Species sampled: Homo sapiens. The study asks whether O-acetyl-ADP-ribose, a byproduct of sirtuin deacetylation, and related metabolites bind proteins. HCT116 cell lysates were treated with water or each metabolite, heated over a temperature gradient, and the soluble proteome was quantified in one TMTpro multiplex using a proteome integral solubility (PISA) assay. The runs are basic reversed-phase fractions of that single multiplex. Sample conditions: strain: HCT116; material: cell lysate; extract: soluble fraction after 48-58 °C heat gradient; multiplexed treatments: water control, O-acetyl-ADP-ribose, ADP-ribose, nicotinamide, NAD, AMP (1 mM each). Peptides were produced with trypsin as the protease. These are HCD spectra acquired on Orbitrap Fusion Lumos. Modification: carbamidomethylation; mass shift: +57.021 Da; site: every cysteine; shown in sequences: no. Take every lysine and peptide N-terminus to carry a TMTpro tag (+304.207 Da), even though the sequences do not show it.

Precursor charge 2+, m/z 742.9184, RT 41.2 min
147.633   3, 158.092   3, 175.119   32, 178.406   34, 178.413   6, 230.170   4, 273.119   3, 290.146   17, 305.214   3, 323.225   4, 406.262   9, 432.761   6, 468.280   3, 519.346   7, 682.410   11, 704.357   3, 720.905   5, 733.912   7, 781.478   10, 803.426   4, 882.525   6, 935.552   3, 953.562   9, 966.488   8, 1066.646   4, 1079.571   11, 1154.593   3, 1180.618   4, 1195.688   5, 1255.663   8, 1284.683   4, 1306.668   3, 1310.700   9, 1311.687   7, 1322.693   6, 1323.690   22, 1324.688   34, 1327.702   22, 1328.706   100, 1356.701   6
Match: TLYVTAIEDR
Est. probability: 99%
Could also be: -
Mods: only the fixed ones | Molecular formula: C60[13C]7H110N14[15N]2O21 | Cleavages seen: 9 of 9 | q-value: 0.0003 | Neutral mass: 1483.822 Da | Order not fixed by the main ion series: none
Peak labels:
175.12 → y1+
290.15 → y2+
704.36 → y6+
803.43 → y7+
966.49 → y8+
1079.57 → y9+
406.26 → b1+
519.35 → b2+
682.41 → b3+
781.48 → b4+
882.53 → b5+
953.56 → b6+
1066.65 → b7+
1195.69 → b8+
158.09 → y1-NH3+
273.12 → y2-NH3+
935.55 → b6-H2O+
733.91 → prec-H2O++
305.21 → cleaved tag